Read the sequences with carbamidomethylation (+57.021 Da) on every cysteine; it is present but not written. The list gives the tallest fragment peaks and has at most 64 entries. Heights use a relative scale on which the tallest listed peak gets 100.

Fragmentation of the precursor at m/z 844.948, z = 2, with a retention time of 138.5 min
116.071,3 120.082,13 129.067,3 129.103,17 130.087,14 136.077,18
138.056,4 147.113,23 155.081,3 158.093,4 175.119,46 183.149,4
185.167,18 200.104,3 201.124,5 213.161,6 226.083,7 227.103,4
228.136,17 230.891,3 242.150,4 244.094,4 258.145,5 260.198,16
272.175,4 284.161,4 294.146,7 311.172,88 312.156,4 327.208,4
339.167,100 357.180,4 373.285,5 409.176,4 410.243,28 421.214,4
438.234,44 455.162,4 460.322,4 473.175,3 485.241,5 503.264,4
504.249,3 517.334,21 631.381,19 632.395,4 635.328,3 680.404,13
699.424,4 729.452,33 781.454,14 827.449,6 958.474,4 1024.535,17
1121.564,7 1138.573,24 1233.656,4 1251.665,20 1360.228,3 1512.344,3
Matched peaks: 147.113 = y1 +K | 260.198 = y2 +I | 373.285 = y3 +L | 460.322 = y4 +S | 517.334 = y5 +G | 680.404 = y6 +Y | 781.454 = y7 +T | 1024.535 = y9 +NE | 1138.573 = y10 +N | 1251.665 = y11 +L | 226.083 = b2 +(-17.03)-QN | 339.167 = b3 +I | 438.234 = b4 +V | 129.103 = y1-18 | 130.087 = y1-17 | 504.249 = y9-17^2 | 1121.564 = y10-17 | 1233.656 = y11-18 | 421.214 = b4-17 | 311.172 = a3 | 410.243 = a4 | 185.167 = IV-28 internal | 201.124 = SL internal | 213.161 = IV internal | 228.136 = NI internal | 244.094 = NE internal | 258.145 = GSL internal | 409.176 = TYGS internal | 136.077 = imm Y
Sequence: (-17.03)-QNIVLNNETYGSLIK
Estimated confidence: confident
Alternatives: none found
Modified residues: cyclisation to pyroglutamate on the N-terminus; Formula: C75H121N19O25; Cleavages seen: 12 of 14; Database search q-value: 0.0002; Protein: PROP1-like PPR domain-containing protein (LRPPRC, A0ABI7XU63); Species: Felis catus; Order not fixed by the main ion series: Q1-N2, N7-E8

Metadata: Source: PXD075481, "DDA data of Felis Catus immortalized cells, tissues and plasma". Organism: Felis catus. Sample details: material: brain tissue; health: healthy. enzyme=trypsin. Instrument and fragmentation method: Q Exactive HF, HCD.